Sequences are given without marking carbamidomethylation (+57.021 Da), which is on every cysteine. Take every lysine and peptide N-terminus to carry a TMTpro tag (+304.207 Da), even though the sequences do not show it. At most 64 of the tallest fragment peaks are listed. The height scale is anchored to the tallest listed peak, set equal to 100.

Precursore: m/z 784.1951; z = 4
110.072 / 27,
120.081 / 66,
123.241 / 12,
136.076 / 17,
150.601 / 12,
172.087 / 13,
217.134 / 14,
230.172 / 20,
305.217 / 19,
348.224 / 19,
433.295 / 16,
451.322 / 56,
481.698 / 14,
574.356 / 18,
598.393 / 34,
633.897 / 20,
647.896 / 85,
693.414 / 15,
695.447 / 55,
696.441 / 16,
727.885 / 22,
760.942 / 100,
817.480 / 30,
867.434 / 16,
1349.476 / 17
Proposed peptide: KQPQGFPEILTAEDFEPFK [very likely, 90%]
Mods: only the fixed ones
Precursor mass error: +6.2 ppm
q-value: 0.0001
Taxon: Mus musculus
Matched peaks: Imm-F 120.081 | whole tag 305.217 | y3(2+) 348.224 | b2(2+) 433.295 | y1 451.322 | b5(2+) 574.356 | y2 598.393 | b6(2+) 647.896 | y3 695.447 | b8(2+) 760.942 | b9(2+) 817.480

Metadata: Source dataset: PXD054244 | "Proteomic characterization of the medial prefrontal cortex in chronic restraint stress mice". The biological source of the sample is Mus musculus. Sample details: material: medial prefrontal cortex. Proteins were digested with trypsin. Tandem mass spectra were obtained on Orbitrap Fusion Lumos.